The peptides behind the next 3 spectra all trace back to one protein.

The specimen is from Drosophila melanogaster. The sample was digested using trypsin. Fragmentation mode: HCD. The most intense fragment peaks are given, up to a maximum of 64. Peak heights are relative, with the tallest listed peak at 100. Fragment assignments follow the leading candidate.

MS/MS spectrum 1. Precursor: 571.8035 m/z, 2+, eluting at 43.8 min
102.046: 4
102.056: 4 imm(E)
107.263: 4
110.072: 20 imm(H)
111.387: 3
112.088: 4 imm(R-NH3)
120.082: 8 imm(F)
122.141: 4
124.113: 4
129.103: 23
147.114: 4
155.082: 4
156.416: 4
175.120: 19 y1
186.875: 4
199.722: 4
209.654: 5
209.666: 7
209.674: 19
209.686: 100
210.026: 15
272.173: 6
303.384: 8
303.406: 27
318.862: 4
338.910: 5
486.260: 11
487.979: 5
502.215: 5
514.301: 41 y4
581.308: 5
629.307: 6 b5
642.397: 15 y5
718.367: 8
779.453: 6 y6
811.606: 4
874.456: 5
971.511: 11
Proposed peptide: FSEHKPIER
Estimated confidence: very strong, 98%

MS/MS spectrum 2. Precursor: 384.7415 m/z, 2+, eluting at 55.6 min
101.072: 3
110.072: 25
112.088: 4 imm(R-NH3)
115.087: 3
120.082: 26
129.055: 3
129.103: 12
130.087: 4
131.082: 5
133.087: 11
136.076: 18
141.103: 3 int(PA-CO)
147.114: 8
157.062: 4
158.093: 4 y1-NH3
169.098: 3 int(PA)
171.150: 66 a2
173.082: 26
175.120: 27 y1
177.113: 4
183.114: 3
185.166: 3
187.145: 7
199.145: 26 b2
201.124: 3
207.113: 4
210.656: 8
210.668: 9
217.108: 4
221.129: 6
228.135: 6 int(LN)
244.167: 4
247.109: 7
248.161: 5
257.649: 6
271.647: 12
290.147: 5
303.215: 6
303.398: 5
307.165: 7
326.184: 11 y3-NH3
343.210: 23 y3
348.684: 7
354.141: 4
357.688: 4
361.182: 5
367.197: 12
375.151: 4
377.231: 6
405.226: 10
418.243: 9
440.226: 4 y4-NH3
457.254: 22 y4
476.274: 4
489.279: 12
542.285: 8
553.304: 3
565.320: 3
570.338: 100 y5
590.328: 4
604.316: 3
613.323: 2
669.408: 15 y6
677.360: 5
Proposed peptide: VVLNPAR
Estimated confidence: very strong, 99%
Another precursor seems to contribute: RTFHATFSTADRK/4 at m/z 385.20, with y1 = 147.114, y2 = 303.215, b3 = 405.226, y3 = 418.243, y4 = 489.279, b4 = 542.285, y5 = 590.328, b5 = 613.323, y6 = 677.360

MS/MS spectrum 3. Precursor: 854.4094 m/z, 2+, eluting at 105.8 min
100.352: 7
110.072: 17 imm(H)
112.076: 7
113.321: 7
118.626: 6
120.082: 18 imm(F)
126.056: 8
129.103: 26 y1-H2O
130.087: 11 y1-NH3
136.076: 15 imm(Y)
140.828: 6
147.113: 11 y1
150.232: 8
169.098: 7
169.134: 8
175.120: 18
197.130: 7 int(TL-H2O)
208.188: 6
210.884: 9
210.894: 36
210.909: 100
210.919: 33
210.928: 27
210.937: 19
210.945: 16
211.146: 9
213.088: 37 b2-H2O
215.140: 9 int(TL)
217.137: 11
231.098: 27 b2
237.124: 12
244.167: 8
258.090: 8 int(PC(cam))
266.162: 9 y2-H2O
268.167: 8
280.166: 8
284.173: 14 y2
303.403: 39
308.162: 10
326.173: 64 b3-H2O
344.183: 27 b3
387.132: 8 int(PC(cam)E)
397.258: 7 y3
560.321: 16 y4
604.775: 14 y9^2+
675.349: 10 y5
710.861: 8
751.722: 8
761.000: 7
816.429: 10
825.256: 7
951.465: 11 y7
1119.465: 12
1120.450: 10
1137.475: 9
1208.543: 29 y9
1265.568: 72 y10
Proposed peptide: ETLVGPC(cam)EFDYLHK
Estimated confidence: very strong, 99%

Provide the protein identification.
Elongation factor G, mitochondrial (mEFG1, Q9VM33).

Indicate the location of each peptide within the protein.
FSEHKPIER (33-41), VVLNPAR (335-341), ETLVGPCEFDYLHK (521-534).

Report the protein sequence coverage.
30 of 745 residues; coverage 4%.